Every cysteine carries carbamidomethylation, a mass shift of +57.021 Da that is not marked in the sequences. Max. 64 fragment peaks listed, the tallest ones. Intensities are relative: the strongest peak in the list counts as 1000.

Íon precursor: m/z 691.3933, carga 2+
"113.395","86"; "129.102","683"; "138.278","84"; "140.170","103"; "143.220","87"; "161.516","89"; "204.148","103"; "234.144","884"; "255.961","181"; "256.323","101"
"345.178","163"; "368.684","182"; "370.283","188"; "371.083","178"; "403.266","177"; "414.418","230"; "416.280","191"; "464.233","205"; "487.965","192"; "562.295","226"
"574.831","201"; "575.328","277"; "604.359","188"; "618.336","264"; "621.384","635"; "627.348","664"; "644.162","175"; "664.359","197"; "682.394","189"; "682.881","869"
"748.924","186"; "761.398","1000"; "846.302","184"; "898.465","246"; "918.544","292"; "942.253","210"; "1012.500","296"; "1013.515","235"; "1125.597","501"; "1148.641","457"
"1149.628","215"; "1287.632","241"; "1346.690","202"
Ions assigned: 234.144 y2 +SK; 464.233 y4 +TE; 664.359 y6 +SL; 761.398 y7 +P; 898.465 y8 +H; 1012.500 y9 +N; 1125.597 y10 +L; 627.348 y11 2+ +K; 370.283 b3 +KKL; 621.384 b5 +NH; 918.544 b8 +PSL; 1148.641 b10 +TE; 574.831 b10 2+; 618.336 b11 2+ +S; 129.102 y1-H2O; 345.178 y3-H2O; 604.359 b5-NH3; 682.394 precursor-H2O 2+; 682.881 precursor-NH3 2+; 575.328 b10 2+ isotope
Match: KKLNHPSLTESK
Confidence in the match: 0.99
Next best: -
Modifications: none
Theoretical neutral mass: 1380.7725 Da
Explained intensity: 69%
Backbone bonds with an ion: 9 of 11
Precursor neutral mass: 1380.772 Da

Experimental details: Recorded for this sample: run type: standard. Fragmentation type: HCD. These are synthetic peptides, not a digest.